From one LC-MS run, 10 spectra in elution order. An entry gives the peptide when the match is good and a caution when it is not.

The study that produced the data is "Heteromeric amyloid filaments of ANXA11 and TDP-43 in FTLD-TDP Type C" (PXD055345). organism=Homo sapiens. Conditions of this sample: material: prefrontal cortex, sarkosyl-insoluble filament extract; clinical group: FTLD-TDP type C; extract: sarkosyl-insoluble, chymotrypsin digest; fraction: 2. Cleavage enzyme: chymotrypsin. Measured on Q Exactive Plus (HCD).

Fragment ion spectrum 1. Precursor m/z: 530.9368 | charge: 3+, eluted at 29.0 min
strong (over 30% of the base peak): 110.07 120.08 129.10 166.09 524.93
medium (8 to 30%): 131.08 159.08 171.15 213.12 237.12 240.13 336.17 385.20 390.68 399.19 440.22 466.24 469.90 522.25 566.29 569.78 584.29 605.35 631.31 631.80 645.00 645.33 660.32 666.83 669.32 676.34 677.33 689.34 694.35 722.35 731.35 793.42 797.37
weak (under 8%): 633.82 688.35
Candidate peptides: {"KESDLSHVQNKSAF with an M+1 precursor": 0.99}
Share of listed intensity explained: 60% | Backbone bonds with an ion: 10 of 13 | Protein match: Heterogeneous nuclear ribonucleoprotein R (HNRNPR, O43390) | Location: 84-97 | Species: Homo sapiens
Ion assignments:
110.07	H immonium
120.08	F immonium
131.08	int. SA-CO
159.08	int. SA
166.09	y1
237.12	y2
240.13	b2-H2O
390.68	b7-NH3++
399.19	b7++
440.22	b8-NH3++
524.93	precursor-NH3+++
566.29	y5
569.78	b10++
633.82	b11++
660.32	b6
666.83	y12++
676.34	y6-H2O
677.33	b12++
694.35	y6
722.35	y13-H2O++
731.35	y13++
793.42	y7
797.37	b7

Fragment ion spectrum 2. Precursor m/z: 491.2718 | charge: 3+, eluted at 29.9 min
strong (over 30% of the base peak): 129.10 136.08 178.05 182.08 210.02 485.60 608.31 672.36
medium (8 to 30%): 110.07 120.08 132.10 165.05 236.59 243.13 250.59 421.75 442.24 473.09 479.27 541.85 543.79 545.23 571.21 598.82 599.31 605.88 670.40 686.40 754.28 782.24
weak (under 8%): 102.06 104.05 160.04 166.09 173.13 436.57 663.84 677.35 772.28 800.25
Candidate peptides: {"KKEEDRPPLRGF": 0.99}
Share of listed intensity explained: 50% | Backbone bonds with an ion: 7 of 11 | Protein match: Coatomer subunit beta (COPB1, P53618) | Location: 534-545 | Species: Homo sapiens
Ion assignments:
102.06	E immonium
120.08	F immonium
129.10	b2++
166.09	y1
421.75	y7++
479.27	y8++
485.60	precursor-NH3+++
543.79	y9++
608.31	y10++
663.84	y11-NH3++
672.36	y11++
686.40	y6

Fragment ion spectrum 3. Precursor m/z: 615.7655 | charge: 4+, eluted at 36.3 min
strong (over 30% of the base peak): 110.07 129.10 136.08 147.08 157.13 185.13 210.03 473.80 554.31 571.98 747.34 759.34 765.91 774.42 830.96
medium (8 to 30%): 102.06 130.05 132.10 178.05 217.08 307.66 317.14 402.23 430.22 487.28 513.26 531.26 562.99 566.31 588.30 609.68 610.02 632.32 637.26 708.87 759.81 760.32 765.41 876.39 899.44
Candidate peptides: {"RC[Carbamidomethyl]LTTDEYDGHSTYPSHQYQ with an M+2 precursor": 0.90}
Share of listed intensity explained: 38% | Backbone bonds with an ion: 7 of 19 | Protein match: Flavin reductase (NADPH) (BLVRB, P30043) | Location: 187-206 | Species: Homo sapiens
Ion assignments:
102.06	E immonium
110.07	H immonium
130.05	y1-NH3
136.08	Y immonium
147.08	y1
307.66	b5-H2O++
317.14	b2
402.23	a3
430.22	b3
513.26	b4-H2O
632.32	b5
747.34	b6
759.34	y6
759.81	b13-H2O++
876.39	b7

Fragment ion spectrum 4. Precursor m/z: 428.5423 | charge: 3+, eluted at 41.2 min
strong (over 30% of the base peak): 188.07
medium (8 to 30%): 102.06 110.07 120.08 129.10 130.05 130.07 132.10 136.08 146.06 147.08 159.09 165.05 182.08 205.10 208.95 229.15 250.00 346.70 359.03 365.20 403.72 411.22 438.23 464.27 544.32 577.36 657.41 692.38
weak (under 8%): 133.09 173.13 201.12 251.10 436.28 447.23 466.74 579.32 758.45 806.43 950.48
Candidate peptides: {"ARHVLDNSGEW": 0.99}
Share of listed intensity explained: 34% | Backbone bonds with an ion: 8 of 10 | Protein match: Dephospho-CoA kinase domain-containing protein (DCAKD, Q8WVC6) | Location: 172-182 | Species: Homo sapiens
Ion assignments:
102.06	E immonium
110.07	H immonium
159.09	W immonium
205.10	y1
346.70	b6++
365.20	b3
403.72	b7++
436.28	a4
438.23	b8-H2O++
447.23	b8++
464.27	b4
466.74	b9-H2O++
577.36	b5
692.38	b6
806.43	b7
950.48	b9

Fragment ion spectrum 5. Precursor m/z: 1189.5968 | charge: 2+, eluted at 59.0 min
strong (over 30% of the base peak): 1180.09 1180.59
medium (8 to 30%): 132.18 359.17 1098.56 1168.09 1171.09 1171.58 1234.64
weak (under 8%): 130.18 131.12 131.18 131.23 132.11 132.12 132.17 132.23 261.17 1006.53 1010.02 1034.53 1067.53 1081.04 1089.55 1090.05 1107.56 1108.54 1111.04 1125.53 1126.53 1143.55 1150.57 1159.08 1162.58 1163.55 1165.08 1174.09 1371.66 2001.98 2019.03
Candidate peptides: {"RSDSQLRNADVELQQRAVEY with an M+1 precursor": 0.90}
Share of listed intensity explained: 69% | Backbone bonds with an ion: 6 of 19 | Protein match: AP-2 complex subunit alpha-2 (AP2A2, O94973) | Location: 563-582 | Species: Homo sapiens
Ion assignments:
359.17	b3
1006.53	y8
1010.02	y17++
1067.53	y18++
1089.55	b19-H2O++
1090.05	b19-NH3++
1098.56	b19++
1111.04	y19++
1125.53	b10-H2O
1126.53	b10-NH3
1143.55	b10
1180.09	precursor-H2O++
1180.59	precursor-NH3++
1234.64	y10
1371.66	b12
2001.98	y17-NH3
2019.03	y17

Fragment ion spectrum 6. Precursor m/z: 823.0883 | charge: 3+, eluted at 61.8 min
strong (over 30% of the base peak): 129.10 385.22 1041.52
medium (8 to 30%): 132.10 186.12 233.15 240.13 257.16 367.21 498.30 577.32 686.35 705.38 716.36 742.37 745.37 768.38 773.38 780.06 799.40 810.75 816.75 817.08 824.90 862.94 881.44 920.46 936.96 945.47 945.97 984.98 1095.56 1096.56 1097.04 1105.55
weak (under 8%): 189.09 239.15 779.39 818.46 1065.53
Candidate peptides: {"AGKQLEDGRTLSDYNIQKESTL with an M+1 precursor": 0.99}
Share of listed intensity explained: 77% | Backbone bonds with an ion: 12 of 21
Ion assignments:
132.10	y1
186.12	int. GK
189.09	int. ST
233.15	y2
239.15	b3-H2O
240.13	b3-NH3
257.16	b3
367.21	b4-H2O
385.22	b4
498.30	b5
577.32	y5
686.35	b13++
705.38	y6
742.37	b7
780.06	y20+++
816.75	precursor-H2O+++
817.08	precursor-NH3+++
818.46	y7
824.90	b15++
862.94	y15++
881.44	b16++
920.46	y16++
936.96	b17-NH3++
945.47	b17++
945.97	b17++ iso1
984.98	y17++
1041.52	y18++
1065.53	b19-NH3++
1095.56	y9
1096.56	y9 iso1
1097.04	y19-NH3++
1105.55	y19++

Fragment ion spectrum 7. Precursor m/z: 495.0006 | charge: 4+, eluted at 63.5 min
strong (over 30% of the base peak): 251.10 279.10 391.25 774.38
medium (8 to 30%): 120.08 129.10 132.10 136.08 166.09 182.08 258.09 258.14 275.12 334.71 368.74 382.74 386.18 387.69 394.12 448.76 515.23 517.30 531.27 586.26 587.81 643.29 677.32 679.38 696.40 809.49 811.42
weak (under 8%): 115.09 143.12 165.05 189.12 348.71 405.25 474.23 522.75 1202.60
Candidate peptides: {"DYDPKKDNLIPC[Carbamidomethyl]KEAGL with an M+1 precursor": 0.90}
Share of listed intensity explained: 61% | Backbone bonds with an ion: 7 of 16 | Protein match: 55 kDa erythrocyte membrane protein (MPP1, Q00013) | Location: 168-184 | Species: Homo sapiens
Ion assignments:
132.10	y1
136.08	Y immonium
189.12	y2
251.10	a2
258.09	int. PC[Carbamidomethyl]
258.14	int. KE
279.10	b2
386.18	int. PC[Carbamidomethyl]K
387.69	y7++
394.12	b3
515.23	int. PC[Carbamidomethyl]KE
517.30	y5
586.26	int. PC[Carbamidomethyl]KEA
643.29	int. PC[Carbamidomethyl]KEAG
677.32	y6
696.40	int. PKKDNL
774.38	y7
1202.60	b10

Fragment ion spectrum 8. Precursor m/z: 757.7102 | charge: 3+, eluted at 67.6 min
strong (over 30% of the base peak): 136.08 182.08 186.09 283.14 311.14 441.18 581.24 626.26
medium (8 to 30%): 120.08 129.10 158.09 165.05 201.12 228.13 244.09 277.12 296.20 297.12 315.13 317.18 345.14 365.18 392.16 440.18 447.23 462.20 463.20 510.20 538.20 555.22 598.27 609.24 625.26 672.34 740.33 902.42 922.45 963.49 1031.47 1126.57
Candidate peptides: {"LSINPQKDETLETEKAQYY with an M+1 precursor": 0.90}
Share of listed intensity explained: 25% | Backbone bonds with an ion: 7 of 18 | Protein match: Alpha-centractin (ACTR1A, P61163) | Location: 224-242 | Species: Homo sapiens
Ion assignments:
136.08	Y immonium
182.08	y1
201.12	b2
296.20	b3-H2O
345.14	y2
672.34	y5
902.42	y7
963.49	b17++
1031.47	y8
1126.57	b10

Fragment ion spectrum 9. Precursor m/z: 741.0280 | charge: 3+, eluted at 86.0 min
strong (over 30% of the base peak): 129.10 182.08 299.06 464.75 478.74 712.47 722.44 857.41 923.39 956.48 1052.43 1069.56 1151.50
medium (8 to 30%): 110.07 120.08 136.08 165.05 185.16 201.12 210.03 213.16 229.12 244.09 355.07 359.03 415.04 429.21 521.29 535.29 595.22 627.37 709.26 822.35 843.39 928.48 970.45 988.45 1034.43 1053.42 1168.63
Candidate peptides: {"IDQTRENVLVETLNHEM[Oxidation]Y with an M+1 precursor": 0.95}
Share of listed intensity explained: 61% | Backbone bonds with an ion: 10 of 17 | Protein match: Amine oxidase [flavin-containing] B (MAOB, P27338) | Location: 238-255 | Species: Homo sapiens
Ion assignments:
110.07	H immonium
136.08	Y immonium
182.08	y1
185.16	int. VL-CO
201.12	a2
213.16	int. VL
229.12	b2
244.09	int. DQ
429.21	b7++
478.74	b8++
535.29	b9++
595.22	y4
709.26	y5
822.35	y6
857.41	b7
923.39	y7
928.48	a8
956.48	b8
1034.43	y8-H2O
1052.43	y8
1069.56	b9
1151.50	y9
1168.63	b10

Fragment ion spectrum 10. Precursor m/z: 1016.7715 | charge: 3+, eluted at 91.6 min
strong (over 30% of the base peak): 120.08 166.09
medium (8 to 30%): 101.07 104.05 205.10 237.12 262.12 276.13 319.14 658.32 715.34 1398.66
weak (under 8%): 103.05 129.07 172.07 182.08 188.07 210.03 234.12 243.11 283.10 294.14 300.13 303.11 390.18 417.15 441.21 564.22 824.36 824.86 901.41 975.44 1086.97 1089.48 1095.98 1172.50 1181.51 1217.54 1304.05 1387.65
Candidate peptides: {"GNQGGFGNSRGGGAGLGNNQGSNMGGGMNFGAF with an M+2 precursor": 0.25, "GNQGGFGNSRGGGAGLGN[Deamidated]NQGSNMGGGMNFGAF with an M+1 precursor": 0.20, "GNQGGFGNSRGGGAGLGNN[Deamidated]QGSNMGGGMNFGAF with an M+1 precursor": 0.20, "GNQGGFGNSRGGGAGLGNNQGSN[Deamidated]MGGGMNFGAF with an M+1 precursor": 0.10}
The 1 Da shift has two readings: isotope or deamidation.
Ion assignments (top candidate):
101.07	Q immonium
104.05	M immonium
120.08	F immonium
129.07	int. GA
166.09	y1
172.07	b2
205.10	int. GF
234.12	int. NF-CO
237.12	y2
243.11	int. NQ
262.12	int. NF
276.13	y3-H2O
283.10	b3-NH3
294.14	y3
300.13	b3
303.11	int. NMG
319.14	int. FGN
390.18	int. QGGF
441.21	y4
975.44	b10
1086.97	b24-NH3++
1089.48	b12
1172.50	b27-NH3++
1217.54	b14
1387.65	b16